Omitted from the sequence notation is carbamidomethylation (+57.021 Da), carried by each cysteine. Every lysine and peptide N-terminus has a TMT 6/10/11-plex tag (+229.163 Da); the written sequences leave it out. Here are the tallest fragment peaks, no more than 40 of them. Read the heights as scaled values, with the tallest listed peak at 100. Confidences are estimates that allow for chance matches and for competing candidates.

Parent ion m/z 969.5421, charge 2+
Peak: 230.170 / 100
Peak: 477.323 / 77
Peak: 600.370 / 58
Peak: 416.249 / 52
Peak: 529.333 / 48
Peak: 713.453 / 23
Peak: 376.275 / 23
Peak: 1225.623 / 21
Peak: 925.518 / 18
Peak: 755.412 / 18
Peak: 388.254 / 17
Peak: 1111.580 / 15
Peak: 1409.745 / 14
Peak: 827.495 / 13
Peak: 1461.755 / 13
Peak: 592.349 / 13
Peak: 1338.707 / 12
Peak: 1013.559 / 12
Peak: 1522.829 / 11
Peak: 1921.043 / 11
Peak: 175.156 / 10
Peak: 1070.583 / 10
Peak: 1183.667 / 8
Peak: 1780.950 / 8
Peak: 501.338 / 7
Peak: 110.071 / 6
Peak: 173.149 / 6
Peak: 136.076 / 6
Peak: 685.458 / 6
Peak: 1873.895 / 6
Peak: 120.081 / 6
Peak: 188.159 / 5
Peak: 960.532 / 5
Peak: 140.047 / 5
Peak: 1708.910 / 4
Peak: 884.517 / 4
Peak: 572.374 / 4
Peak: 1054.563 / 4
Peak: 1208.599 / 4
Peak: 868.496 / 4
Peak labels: 376.28: y1; 477.32: y2; 592.35: y3; 755.41: y4; 868.50: y5; 925.52: y6; 1054.56: y7; 1111.58: y8; 1225.62: y9; 1338.71: y10; 1409.75: y11; 1522.83: y12; 416.25: b1; 529.33: b2; 600.37: b3; 713.45: b4; 827.50: b5; 884.52: b6; 1013.56: b7; 1070.58: b8; 1183.67: b9; 1461.76: b11; 1208.60: y9-NH3; 388.25: a1; 501.34: a2; 572.37: a3; 685.46: a4; 960.53: p-H2O++; 136.08: Imm-Y; 230.17: intact tag
Peptide candidates:
#1 WLAINGEGIYDTK (99%)
PTMs: only the fixed ones | Calculated monoisotopic mass: 1937.0664 Da | Error: +1.7 ppm | Share of listed intensity explained: 90% | Species: Nematostella vectensis | Precursor neutral mass: 1937.070 Da | Residues whose order the peaks leave open: none

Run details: Sampled organism(s): Nematostella vectensis. Experimental condition: material: decellularized mesoglea (extracellular matrix). Cleavage enzyme: trypsin. Spectra from Q Exactive.